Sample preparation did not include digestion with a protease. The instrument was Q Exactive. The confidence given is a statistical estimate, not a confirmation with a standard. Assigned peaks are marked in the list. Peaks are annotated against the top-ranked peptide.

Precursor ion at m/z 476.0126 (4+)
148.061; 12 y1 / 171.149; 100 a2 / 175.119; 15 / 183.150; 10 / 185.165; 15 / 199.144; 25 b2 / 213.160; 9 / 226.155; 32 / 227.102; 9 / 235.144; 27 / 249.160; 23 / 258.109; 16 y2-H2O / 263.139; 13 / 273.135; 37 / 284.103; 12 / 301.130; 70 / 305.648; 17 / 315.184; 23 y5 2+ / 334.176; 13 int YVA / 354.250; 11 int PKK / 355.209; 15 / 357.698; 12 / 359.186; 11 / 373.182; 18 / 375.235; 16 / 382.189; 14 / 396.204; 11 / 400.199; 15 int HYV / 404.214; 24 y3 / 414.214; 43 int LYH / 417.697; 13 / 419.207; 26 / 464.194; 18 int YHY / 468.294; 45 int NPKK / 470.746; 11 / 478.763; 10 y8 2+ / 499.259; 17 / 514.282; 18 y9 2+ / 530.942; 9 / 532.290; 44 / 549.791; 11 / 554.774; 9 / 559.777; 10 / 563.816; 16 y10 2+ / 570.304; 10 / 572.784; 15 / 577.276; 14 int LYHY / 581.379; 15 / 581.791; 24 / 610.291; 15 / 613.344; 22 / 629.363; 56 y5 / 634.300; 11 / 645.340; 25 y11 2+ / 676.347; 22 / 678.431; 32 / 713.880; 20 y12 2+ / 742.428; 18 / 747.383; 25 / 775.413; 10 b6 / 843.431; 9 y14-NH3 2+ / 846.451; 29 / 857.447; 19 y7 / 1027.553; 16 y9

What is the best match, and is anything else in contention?
#1 VVLYHYVAVNNPKKQE (confidence 99%)

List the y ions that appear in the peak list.
y1, y3, y5, y7, y8, y9, y10, y11 and y12.

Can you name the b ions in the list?
b2 and b6.

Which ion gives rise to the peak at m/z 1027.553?
At m/z 1027.553 the ion is y9, which denotes the last 9 residues (AVNNPKKQE), charge 1+.

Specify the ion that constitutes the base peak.
At m/z 171.149 the ion is a2, which denotes the first 2 residues (VV), charge 1+, minus CO.